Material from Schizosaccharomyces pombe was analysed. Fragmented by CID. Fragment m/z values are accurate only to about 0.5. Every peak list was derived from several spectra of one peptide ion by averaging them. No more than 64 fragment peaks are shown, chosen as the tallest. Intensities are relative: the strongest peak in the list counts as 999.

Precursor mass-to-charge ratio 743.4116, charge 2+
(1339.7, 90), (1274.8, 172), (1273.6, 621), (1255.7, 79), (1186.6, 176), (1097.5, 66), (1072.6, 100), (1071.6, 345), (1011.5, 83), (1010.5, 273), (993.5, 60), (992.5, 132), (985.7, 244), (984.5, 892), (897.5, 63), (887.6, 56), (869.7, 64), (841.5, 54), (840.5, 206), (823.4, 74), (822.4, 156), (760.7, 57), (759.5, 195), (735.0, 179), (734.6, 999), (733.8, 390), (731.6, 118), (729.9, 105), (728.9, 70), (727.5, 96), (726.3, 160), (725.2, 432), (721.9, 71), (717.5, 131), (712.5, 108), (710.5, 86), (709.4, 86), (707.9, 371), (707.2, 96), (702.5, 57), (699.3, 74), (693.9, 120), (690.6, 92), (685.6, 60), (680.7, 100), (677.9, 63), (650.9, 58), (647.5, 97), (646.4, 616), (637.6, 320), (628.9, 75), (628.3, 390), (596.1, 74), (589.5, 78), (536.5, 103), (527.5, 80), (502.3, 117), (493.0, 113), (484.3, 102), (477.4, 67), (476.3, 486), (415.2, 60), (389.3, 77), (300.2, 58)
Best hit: VLSDSPQIGLSLEK - confident
Mods: none; Formula: C65H112N16O23; Calculated mass: 1484.8086 Da; Share of listed intensity explained: 68%; Taxon: Schizosaccharomyces pombe; Order not fixed by the main ion series: L12-E13
Peak assignments: b(3) = 300.2, y(3) = 389.3, b(4) = 415.2, y(4) = 476.3, y(4) isotope = 477.4, b(5)-H2O = 484.3, y(9)++ = 493.0, b(5) = 502.3, y(10)-H2O++ = 527.5, y(10)++ = 536.5, y(5) = 589.5, y(12)-H2O++ or y(6)-H2O = 628.3, y(12)++ = 637.6, y(6) = 646.4, y(6) isotope = 647.5, y(13)++ = 693.9, a(7) = 699.3, b(7)-H2O = 709.4, precursor-H2O++ = 734.6, y(7) = 759.5, b(8)-H2O = 822.4, b(8) = 840.5, b(8) isotope = 841.5, y(8) = 887.6, b(9) = 897.5, y(9) = 984.5, b(10)-H2O = 992.5, b(10) = 1010.5, b(10) isotope = 1011.5, y(10) = 1071.6, y(10) isotope = 1072.6, b(11) = 1097.5, y(11) = 1186.6, y(12)-H2O = 1255.7, y(12) = 1273.6, b(13) = 1339.7